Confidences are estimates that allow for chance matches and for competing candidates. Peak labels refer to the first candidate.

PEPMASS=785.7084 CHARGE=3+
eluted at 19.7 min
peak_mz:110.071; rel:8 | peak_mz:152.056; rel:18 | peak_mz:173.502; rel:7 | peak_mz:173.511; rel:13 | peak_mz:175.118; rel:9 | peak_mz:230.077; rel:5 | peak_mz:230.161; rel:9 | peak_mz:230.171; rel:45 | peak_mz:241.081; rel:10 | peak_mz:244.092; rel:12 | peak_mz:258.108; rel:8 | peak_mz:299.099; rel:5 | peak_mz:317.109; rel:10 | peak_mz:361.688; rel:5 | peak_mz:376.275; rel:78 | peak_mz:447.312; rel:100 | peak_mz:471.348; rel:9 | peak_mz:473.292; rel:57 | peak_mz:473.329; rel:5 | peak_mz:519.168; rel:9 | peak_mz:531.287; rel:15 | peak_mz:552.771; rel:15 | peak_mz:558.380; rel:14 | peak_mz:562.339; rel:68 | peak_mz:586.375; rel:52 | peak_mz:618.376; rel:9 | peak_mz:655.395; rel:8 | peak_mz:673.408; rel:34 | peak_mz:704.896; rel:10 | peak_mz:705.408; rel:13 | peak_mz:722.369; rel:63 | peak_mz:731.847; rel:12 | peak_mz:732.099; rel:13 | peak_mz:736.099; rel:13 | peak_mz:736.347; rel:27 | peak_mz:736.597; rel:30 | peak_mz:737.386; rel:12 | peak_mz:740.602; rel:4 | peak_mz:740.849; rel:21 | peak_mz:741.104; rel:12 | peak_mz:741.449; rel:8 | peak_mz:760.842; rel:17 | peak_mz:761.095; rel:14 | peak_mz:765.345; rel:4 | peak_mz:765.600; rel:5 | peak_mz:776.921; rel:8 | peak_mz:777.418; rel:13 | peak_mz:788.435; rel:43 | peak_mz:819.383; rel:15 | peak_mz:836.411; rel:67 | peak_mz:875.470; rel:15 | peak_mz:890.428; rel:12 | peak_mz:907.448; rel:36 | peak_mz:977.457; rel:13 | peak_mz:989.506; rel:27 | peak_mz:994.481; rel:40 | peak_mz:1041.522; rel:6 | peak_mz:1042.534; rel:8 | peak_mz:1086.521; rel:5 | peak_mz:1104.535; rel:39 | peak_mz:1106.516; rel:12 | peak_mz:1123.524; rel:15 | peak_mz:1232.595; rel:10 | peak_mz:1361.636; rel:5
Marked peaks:
376.28 → y(1)+ +K[+229.1629]
447.31 → y(2)+ +A
562.34 → y(3)+ +D
722.37 → y(4)+ +C[+57.0215]
361.69 → y(4)++
836.41 → y(5)+ +N
907.45 → y(6)+ +A
994.48 → y(7)+ +S
1123.52 → y(8)+ +E
473.29 → b(2)+ +DK[+229.1629]
586.38 → b(3)+ +I
673.41 → b(4)+ +S
788.44 → b(5)+ +D
875.47 → b(6)+ +S
989.51 → b(7)+ +N
1104.54 → b(8)+ +D
552.77 → b(8)++
1232.60 → b(9)+ +Q
1361.64 → b(10)+ +E
819.38 → y(5)-NH3+
890.43 → y(6)-NH3+
977.46 → y(7)-NH3+
655.40 → b(4)-H2O+
1086.52 → b(8)-H2O+
558.38 → a(3)+
230.08 → int. ND
244.09 → int. DQ
258.11 → int. QE
299.10 → int. DSN-H2O
317.11 → int. DSN
471.35 → int. K[+229.1629]I
230.17 → tag ion
Candidate sequences:
1. DK[+229.1629]ISDSNDQESANC[+57.0215]DAK[+229.1629] (prob. 0.98)
Theoretical neutral mass: 2354.1062 Da
Mass error: -1.2 ppm
Explained intensity: 71%
Bonds covered: 15 of 16
Protein match: General transcription factor 3C polypeptide 3 (GTF3C3, Q9Y5Q9)
Protein positions: 594-610
Protein's organism: Homo sapiens
Neutral mass: 2354.103 Da
Order taken from the database: D1-K2

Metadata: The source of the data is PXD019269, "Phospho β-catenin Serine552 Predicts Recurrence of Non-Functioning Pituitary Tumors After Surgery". Material from Homo sapiens was analysed. Conditions of this sample: material: pituitary tumour tissue; clinical group: non-functioning pituitary tumour; extract: TiO2 phosphopeptide enrichment; tmt channels: non-invasive/non-recurrent (126), invasive (127, 129), recurrent (130); fraction: bRPLC fraction 5. Digested with trypsin. Measured on LTQ Orbitrap (HCD).